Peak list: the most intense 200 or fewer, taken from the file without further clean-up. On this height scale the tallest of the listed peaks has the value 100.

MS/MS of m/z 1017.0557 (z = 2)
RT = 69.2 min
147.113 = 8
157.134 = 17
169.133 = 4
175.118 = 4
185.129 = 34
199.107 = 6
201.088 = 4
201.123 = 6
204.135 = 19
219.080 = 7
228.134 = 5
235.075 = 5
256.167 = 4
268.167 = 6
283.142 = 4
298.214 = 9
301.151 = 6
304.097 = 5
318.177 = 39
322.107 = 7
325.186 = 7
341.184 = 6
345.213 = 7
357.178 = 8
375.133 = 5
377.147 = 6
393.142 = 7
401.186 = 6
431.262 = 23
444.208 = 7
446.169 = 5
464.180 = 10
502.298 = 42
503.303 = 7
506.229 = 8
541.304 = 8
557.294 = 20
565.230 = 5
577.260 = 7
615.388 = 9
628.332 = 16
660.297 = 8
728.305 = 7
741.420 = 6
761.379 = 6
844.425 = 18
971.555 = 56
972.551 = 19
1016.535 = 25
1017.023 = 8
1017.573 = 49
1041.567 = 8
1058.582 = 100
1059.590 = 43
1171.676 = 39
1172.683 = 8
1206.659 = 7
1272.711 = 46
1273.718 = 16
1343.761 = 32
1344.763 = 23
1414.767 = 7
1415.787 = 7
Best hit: AILSSM[Oxidation]AATISPTSAIALNGK (confidence 99%)
PTMs: oxidation on M6; Monoisotopic mass: 2032.0874 Da; Intensity explained: 73%; Bonds covered: 14 of 20; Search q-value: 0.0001; Taxon: Phaeocystis antarctica; Measured neutral mass: 2032.097 Da
Fragment annotation:
y1 147.113
a2 157.134
b2 185.129
PT internal 199.107
LS internal 201.123
y2 204.135
M[Oxidation]A internal 219.080
LN internal 228.134
SM[Oxidation] internal 235.075
AIA internal 256.167
b3 298.214
y3-NH3 301.151
SSM[Oxidation]-H2O internal 304.097
y3 318.177
SSM[Oxidation] internal 322.107
PTSA internal 357.178
SM[Oxidation]AA internal 377.147
SSM[Oxidation]A internal 393.142
y4 431.262
y5 502.298
y5 13C 503.303
y6 615.388
b8 761.379
b9-H2O 844.425
y10 971.555
y10 13C 972.551
y11-NH3 1041.567
y11 1058.582
y11 13C 1059.590
y12 1171.676
y12 13C 1172.683
y13 1272.711
y13 13C 1273.718
y14 1343.761
y14 13C 1344.763
y15 1414.767

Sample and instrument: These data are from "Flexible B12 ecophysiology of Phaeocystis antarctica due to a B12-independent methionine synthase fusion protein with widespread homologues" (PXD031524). Derived from Phaeocystis antarctica. Proteins were proteolysed with trypsin. The instrument used was Q Exactive.